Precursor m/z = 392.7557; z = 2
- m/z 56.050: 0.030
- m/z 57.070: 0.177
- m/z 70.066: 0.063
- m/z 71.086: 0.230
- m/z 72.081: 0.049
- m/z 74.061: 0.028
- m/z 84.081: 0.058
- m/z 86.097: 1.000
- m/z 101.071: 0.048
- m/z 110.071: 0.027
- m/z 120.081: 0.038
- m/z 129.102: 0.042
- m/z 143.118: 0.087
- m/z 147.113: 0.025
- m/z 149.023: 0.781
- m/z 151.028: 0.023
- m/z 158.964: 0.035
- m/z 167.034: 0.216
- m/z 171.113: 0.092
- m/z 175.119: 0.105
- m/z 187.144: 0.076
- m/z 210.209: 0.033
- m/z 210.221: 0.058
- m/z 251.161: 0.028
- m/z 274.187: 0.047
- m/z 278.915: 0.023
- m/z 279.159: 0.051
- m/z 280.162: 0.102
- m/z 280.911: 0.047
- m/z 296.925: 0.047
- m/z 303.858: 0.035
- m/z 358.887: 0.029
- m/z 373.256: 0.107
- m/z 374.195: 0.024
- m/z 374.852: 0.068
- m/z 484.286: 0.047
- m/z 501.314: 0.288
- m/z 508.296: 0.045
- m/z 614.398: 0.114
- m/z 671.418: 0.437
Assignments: 72.081: immonium V | 86.097: immonium L/I | 101.071: immonium Q | 143.118: a2 | 171.113: b2 | 175.119: y1 | 251.161: y4^2+ | 274.187: y2 | 373.256: y3 | 484.286: y4-NH3 | 501.314: y4 | 614.398: y5 | 671.418: y6
Leading candidate: LGLQVVR, probability 99%
Mods: none
Error: +0.2 ppm
Intensity explained: 50%
Cleavages seen: 6 of 6
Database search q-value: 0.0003
Neutral mass: 783.497 Da

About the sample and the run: The biological source of the sample is Nitrososphaera viennensis EN76. The sample: strain: EN76; material: membrane fraction; medium: freshwater medium with ammonium chloride and pyruvate; setting: continuous bioreactor culture; extract: n-dodecyl-beta-D-maltoside solubilised membrane proteins, gel bands. Proteolysis was carried out with trypsin. The data come from Q Exactive HF. Processing: isotope clusters collapsed and converted to charge 1; other peaks left as measured.